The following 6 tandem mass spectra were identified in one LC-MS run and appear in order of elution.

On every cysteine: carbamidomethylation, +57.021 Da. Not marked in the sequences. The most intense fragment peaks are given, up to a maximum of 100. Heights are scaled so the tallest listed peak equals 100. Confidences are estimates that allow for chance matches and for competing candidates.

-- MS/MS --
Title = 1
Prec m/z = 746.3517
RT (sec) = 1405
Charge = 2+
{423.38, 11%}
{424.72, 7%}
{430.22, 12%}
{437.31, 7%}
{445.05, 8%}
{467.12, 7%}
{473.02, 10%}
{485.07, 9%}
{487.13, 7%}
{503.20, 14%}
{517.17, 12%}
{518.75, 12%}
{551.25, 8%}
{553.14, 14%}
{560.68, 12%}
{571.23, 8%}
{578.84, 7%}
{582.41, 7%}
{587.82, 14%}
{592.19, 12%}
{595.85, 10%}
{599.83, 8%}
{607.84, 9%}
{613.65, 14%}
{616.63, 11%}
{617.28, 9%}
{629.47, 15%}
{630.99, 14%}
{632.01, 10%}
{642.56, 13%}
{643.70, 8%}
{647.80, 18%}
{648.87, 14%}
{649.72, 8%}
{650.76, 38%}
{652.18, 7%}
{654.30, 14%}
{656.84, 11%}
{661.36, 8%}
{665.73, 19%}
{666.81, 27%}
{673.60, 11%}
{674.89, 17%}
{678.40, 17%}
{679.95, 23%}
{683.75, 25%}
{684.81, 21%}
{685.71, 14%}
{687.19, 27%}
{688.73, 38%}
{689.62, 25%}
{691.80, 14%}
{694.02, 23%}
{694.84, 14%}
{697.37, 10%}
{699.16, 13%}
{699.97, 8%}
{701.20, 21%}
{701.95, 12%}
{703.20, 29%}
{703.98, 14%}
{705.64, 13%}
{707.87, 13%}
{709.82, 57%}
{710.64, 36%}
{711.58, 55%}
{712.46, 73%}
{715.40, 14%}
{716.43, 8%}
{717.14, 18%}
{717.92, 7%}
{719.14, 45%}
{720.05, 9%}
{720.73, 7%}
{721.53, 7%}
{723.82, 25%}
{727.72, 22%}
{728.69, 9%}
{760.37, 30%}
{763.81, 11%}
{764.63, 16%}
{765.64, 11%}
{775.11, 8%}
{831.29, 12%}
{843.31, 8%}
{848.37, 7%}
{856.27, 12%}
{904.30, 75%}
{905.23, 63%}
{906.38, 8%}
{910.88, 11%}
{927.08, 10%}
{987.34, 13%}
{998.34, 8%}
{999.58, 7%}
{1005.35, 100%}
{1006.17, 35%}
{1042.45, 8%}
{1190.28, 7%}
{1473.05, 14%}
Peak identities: 503.20 [y4], 760.37 [y6 +EQ], 904.30 [y8 +GS], 1005.35 [y9 +T], 688.73 [y13^2], 487.13 [b5], 987.34 [y9-H2O], 571.23 [b6-NH3], 843.31 [b9-H2O], 1006.17 [y9 M+1]
ID: DGSNITGSEQEAKR
Assignment confidence: 0.99
Bonds covered: 5 of 13

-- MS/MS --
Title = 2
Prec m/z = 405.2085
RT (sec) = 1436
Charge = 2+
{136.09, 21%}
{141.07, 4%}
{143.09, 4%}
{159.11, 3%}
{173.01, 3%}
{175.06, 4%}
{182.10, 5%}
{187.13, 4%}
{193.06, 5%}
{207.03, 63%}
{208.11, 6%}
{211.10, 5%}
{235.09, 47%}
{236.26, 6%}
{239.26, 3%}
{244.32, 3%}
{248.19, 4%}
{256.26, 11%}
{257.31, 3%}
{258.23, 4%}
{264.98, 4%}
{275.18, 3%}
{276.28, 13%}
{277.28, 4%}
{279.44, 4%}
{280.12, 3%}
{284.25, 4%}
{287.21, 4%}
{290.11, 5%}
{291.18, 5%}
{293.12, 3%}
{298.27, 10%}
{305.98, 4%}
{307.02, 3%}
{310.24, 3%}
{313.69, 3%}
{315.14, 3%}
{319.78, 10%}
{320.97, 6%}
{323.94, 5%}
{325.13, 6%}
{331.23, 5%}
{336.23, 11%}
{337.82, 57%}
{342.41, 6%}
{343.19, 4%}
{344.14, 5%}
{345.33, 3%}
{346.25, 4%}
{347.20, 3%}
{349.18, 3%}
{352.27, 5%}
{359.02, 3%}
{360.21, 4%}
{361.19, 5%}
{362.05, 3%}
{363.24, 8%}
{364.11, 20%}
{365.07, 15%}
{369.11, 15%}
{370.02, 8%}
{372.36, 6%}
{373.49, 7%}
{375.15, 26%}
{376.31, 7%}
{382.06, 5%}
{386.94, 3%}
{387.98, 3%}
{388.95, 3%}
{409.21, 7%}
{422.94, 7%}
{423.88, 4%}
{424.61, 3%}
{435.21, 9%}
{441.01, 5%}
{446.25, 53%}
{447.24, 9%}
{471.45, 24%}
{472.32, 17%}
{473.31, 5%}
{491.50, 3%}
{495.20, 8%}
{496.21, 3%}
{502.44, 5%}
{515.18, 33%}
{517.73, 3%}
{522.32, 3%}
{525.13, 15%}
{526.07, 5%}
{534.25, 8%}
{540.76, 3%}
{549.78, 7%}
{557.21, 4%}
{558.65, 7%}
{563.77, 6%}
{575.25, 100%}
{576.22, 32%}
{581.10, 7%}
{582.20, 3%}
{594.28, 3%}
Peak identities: 175.06 [y1 +R], 276.28 [y2 +T], 375.15 [y3 +V], 446.25 [y4 +A], 575.25 [y5 +E], 235.09 [b2 +AY], 364.11 [b3 +E], 435.21 [b4 +A], 534.25 [b5 +V], 207.03 [a2], 336.23 [a3], 136.09 [Y immonium], 376.31 [y3 M+1], 447.24 [y4 M+1], 576.22 [y5 M+1]
ID: AYEAVTR
Assignment confidence: 0.99
Bonds covered: 5 of 6

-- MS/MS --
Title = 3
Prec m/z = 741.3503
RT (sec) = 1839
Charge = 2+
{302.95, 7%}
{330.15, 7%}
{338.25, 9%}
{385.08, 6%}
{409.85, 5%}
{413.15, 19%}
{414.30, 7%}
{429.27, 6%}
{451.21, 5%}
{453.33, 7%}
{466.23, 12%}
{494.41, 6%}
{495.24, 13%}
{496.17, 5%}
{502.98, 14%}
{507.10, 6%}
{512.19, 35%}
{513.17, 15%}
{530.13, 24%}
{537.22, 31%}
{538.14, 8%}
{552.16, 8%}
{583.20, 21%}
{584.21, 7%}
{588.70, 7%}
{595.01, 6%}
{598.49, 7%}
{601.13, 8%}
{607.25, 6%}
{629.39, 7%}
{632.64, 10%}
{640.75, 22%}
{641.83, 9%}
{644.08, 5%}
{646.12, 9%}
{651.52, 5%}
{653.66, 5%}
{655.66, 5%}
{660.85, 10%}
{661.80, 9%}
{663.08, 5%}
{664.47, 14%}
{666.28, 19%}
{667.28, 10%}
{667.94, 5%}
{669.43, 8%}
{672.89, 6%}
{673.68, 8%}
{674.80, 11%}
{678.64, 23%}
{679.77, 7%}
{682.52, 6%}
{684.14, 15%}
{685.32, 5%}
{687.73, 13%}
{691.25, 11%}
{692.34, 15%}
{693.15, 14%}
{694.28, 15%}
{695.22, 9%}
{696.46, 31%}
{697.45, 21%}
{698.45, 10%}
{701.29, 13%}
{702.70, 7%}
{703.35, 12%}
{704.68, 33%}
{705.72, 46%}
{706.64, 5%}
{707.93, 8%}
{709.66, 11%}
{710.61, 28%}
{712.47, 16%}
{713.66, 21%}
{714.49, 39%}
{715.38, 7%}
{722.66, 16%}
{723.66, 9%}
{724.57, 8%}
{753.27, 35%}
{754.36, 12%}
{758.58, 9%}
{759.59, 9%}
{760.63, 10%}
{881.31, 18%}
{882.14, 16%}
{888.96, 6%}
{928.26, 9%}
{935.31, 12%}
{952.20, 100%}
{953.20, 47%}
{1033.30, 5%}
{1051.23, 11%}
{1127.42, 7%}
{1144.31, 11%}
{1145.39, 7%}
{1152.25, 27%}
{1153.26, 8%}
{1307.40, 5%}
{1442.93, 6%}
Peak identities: 466.23 [y3 +QYR], 537.22 [y4 +A], 666.28 [y5 +E], 753.27 [y6 +S], 881.31 [y7 +Q], 952.20 [y8 +A], 640.75 [y11^2 +QTV], 330.15 [b3 +SNQ], 530.13 [b5 +TV], 601.13 [b6 +A], 1144.31 [b11], 1307.40 [b12 +Y], 935.31 [y8-NH3], 413.15 [b4-H2O], 512.19 [b5-H2O], 583.20 [b6-H2O], 928.26 [b9-NH3], 1127.42 [b11-NH3], 701.29 [a7], 414.30 [b4-H2O M+1], 538.14 [y4 M+1], 667.28 [y5 M+1], 754.36 [y6 M+1], 953.20 [y8 M+1], 1145.39 [b11 M+1]
ID: SNQTVAQSEAQYR
Assignment confidence: 0.99
Bonds covered: 10 of 12

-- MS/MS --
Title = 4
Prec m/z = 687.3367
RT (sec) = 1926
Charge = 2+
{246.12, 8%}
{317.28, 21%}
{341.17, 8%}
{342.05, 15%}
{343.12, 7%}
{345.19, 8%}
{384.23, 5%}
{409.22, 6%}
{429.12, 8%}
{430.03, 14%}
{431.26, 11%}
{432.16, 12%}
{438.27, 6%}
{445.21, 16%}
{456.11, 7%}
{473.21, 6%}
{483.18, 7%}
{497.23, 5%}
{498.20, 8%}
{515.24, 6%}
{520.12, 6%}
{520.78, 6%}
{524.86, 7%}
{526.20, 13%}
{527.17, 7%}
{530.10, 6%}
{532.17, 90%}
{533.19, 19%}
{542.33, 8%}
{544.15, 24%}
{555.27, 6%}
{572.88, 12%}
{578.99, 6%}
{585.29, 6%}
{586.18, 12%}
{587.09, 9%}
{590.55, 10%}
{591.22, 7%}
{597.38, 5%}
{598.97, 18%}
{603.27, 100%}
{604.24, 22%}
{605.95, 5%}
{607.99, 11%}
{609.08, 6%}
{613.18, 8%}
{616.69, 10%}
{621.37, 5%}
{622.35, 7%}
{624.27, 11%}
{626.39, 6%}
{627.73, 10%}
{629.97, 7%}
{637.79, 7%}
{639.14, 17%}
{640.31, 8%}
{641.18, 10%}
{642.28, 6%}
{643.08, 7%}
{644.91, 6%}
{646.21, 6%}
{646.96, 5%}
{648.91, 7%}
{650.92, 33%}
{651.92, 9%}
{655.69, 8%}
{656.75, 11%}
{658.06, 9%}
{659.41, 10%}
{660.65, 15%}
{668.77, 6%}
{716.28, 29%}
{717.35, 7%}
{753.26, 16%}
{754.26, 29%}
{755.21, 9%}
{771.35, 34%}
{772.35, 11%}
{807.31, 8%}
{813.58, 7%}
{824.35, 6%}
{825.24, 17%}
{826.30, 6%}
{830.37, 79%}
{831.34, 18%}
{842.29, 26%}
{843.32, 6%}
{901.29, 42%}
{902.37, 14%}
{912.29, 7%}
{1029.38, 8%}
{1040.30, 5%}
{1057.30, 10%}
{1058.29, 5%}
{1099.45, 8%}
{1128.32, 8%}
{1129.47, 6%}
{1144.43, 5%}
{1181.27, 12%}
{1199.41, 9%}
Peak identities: 246.12 [y2 +AR], 445.21 [y4 +QA], 532.17 [y5 +S], 603.27 [y6 +A], 716.28 [y7 +L], 830.37 [y8 +N], 901.29 [y9 +A], 1144.43 [y11 +DQ], 572.88 [y11^2], 345.19 [b4], 473.21 [b5 +Q], 544.15 [b6 +A], 658.06 [b7 +N], 771.35 [b8 +L], 842.29 [b9 +A], 1057.30 [b11 +SQ], 1128.32 [b12 +A], 1199.41 [b13 +A], 585.29 [y6-H2O], 586.18 [y6-NH3], 456.11 [b5-NH3], 526.20 [b6-H2O], 641.18 [b7-NH3], 753.26 [b8-H2O], 754.26 [b8-NH3], 824.35 [b9-H2O], 825.24 [b9-NH3], 912.29 [b10-NH3], 1040.30 [b11-NH3], 533.19 [y5 M+1], 604.24 [y6 M+1], 717.35 [y7 M+1], 755.21 [b8-NH3 M+1], 772.35 [b8 M+1], 826.30 [b9-NH3 M+1], 831.34 [y8 M+1], 843.32 [b9 M+1], 902.37 [y9 M+1], 1058.29 [b11 M+1], 1129.47 [b12 M+1]
ID: SAADQANLASQAAR
Assignment confidence: 0.99
Bonds covered: 11 of 13

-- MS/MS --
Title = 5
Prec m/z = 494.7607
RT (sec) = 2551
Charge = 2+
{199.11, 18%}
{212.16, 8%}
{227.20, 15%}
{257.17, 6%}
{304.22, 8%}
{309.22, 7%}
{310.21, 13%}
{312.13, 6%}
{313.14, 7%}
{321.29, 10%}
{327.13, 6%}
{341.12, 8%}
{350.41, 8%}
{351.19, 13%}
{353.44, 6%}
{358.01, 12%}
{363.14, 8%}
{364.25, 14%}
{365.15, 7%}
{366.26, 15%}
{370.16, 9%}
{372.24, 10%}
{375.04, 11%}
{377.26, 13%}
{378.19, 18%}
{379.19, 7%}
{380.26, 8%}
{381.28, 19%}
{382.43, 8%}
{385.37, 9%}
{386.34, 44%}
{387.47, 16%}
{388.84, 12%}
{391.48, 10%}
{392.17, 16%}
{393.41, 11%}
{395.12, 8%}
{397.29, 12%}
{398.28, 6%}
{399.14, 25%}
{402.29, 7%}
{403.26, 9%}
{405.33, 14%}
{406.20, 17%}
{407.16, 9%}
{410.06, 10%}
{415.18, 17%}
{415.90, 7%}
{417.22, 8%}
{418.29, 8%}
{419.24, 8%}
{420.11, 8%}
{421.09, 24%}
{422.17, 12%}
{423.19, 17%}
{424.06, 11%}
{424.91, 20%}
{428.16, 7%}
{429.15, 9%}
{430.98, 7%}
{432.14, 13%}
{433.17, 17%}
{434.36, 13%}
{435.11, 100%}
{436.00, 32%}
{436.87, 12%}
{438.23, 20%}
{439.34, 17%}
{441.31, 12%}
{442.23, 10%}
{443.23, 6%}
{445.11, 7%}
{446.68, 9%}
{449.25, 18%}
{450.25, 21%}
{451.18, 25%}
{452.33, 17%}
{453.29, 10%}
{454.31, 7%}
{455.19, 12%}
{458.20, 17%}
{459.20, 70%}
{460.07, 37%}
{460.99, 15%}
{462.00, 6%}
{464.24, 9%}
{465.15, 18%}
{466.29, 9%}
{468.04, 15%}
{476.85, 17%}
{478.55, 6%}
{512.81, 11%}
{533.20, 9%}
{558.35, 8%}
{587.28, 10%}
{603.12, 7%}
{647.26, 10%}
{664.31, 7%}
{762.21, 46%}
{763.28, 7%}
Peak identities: 386.34 [y3 +PNR], 533.20 [y4 +F], 647.26 [y5 +N], 762.21 [y6 +D], 227.20 [b2 +LL], 199.11 [a2], 438.23 [b4-H2O or y7^2], 763.28 [y6 M+1]
ID: LLDNFPNR
Assignment confidence: 0.90
Bonds covered: 4 of 7

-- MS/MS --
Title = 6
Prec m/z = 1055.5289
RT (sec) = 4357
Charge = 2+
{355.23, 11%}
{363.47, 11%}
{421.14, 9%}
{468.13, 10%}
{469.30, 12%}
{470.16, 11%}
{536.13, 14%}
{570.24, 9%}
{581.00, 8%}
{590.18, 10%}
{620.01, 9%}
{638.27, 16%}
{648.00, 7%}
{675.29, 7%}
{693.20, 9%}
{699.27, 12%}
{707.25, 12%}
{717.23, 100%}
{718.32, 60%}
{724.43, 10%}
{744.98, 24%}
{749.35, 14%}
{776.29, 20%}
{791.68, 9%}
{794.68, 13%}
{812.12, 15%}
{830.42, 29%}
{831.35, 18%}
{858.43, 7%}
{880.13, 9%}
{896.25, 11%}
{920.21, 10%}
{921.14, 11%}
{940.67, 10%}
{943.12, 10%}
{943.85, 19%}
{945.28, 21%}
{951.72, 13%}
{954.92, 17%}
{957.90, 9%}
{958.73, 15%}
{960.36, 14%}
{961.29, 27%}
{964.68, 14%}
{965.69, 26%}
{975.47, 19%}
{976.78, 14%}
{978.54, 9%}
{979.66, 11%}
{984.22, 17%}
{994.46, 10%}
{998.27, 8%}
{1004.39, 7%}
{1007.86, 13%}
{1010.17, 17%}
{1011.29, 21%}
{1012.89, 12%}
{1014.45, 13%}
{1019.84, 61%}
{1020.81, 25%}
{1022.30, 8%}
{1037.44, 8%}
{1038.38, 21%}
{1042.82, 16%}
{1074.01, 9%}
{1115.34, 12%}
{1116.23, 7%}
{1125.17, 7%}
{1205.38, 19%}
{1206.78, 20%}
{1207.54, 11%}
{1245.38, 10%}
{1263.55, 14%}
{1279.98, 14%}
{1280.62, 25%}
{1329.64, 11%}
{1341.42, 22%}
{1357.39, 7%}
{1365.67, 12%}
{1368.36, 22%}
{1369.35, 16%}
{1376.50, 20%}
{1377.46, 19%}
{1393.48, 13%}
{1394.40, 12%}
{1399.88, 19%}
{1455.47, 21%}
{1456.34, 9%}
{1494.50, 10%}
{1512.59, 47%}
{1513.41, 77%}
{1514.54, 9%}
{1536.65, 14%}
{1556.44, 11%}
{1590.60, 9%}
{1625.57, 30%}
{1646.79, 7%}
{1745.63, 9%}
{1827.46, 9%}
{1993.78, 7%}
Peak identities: 620.01 [y6], 717.23 [y7 +P], 830.42 [y8 +L], 1205.38 [y11 +DLF], 1368.36 [y12 +Y], 1455.47 [y13 +S], 1512.59 [y14 +G], 1625.57 [y15 +L], 1280.62 [b11], 1393.48 [b12 +L], 1646.79 [b15 +PVG], 699.27 [y7-H2O], 960.36 [y9-NH3], 468.13 [b4-NH3], 581.00 [b5-NH3], 638.27 [b6-NH3], 1115.34 [b10-H2O], 1376.50 [b12-NH3], 570.24 [a5], 718.32 [y7 M+1], 831.35 [y8 M+1], 1369.35 [y12 M+1], 1377.46 [b12-NH3 M+1], 1394.40 [b12 M+1], 1456.34 [y13 M+1]
ID: QENLLGSYDLFLPVGDTTK
Assignment confidence: 0.99
Bonds covered: 9 of 18

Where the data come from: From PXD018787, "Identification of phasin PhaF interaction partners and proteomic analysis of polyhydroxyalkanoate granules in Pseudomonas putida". The specimen is from Pseudomonas putida KT2440. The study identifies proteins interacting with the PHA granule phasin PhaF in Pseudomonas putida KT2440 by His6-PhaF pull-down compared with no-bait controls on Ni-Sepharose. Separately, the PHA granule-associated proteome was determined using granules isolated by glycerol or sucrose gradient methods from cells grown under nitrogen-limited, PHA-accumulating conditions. The sample: strain: KT2440; material: PHA granules; medium: M63 nitrogen-limited minimal medium with 15 mM sodium octanoate; time: 24 hours; extract: glycerol gradient granule isolation. Proteolytic enzyme: trypsin. Data were collected with CID fragmentation on LTQ Orbitrap Velos. The fragment scans are low resolution (about ±0.5 m/z).